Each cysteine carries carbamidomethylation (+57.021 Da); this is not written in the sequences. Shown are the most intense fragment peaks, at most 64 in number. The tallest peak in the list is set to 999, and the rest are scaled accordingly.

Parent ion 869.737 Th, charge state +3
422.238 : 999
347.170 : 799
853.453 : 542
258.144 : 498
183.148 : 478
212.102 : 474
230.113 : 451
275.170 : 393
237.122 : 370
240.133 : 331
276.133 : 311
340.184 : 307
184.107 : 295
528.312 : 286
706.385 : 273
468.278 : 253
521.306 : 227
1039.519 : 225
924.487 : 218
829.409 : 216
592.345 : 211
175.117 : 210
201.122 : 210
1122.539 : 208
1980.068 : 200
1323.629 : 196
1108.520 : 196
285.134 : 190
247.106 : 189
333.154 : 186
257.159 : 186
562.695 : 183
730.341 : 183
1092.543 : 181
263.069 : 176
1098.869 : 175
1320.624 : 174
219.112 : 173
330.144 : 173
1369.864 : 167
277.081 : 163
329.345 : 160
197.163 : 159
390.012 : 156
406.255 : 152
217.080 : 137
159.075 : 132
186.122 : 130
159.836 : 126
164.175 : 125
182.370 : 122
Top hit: AGTYPIEKDM[Oxidation]VAEM[Oxidation]DAFNAVFQK (very likely)
PTMs: oxidation on M10 and oxidation on M14 | Theoretical neutral mass: 2606.2033 Da | Protein: arginine deiminase (Fjoh_0366, A5FN10) | Location: 44-66 | Organism: Flavobacterium johnsoniae | Order not fixed by the main ion series: A1-T3, Y4-M14, Q22-K23
Fragment annotation: 212.102 b3-H2O, 230.113 b3, 257.159 y2-H2O, 258.144 y2-NH3, 275.170 y2, 333.154 internal AFN, 340.184 internal PIE, 422.238 y3, 468.278 internal PIEK, 521.306 y4, 592.345 y5, 706.385 y6, 730.341 internal PIEKDM[Oxidation], 853.453 y7, 924.487 y8, 1039.519 y9

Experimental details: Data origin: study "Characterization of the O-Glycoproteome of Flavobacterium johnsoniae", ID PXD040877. Species: Flavobacterium johnsoniae UW101. Protein cleavage by trypsin. Mass spectrometer used: Orbitrap Fusion Lumos.